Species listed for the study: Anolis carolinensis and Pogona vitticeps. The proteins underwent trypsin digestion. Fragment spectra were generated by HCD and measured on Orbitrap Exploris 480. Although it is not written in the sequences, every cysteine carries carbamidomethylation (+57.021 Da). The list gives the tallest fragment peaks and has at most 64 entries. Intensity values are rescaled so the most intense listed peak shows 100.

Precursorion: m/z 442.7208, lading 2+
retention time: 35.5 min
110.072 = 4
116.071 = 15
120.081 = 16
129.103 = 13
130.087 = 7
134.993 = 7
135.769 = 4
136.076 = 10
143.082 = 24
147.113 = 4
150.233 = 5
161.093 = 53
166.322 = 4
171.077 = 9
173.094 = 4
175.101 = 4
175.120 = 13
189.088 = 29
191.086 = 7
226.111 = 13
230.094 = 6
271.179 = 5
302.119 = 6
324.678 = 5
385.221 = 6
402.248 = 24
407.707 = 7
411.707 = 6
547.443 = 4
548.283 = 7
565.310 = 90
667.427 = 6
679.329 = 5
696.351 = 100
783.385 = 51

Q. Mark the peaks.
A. 175.120 [y1], 402.248 [y3], 565.310 [y4], 696.351 [y5], 783.385 [y6], 189.088 [b2], 271.179 [y2-NH3], 385.221 [y3-NH3], 548.283 [y4-NH3], 679.329 [y5-NH3], 171.077 [b2-H2O], 302.119 [b3-H2O], 161.093 [a2], 136.076 [immonium Y]

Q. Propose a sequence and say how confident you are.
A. TSMYNLR (very high)